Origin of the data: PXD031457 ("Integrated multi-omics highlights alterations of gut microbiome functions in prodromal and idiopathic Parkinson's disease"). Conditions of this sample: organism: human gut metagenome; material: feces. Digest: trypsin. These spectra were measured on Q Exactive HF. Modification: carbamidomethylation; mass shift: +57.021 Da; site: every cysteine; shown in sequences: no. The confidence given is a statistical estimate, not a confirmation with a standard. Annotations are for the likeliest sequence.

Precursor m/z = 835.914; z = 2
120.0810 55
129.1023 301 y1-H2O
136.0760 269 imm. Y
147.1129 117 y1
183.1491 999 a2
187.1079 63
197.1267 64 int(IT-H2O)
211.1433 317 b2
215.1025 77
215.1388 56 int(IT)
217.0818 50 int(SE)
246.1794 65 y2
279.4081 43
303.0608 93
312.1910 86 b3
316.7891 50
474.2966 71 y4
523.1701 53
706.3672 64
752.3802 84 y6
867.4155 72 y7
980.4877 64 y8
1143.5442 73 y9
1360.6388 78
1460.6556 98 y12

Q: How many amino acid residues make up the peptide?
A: Its length is 14 residues.

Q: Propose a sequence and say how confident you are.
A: {"PITSEYLDYDEVVK": "high, 99%"}

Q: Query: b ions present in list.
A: b2 and b3.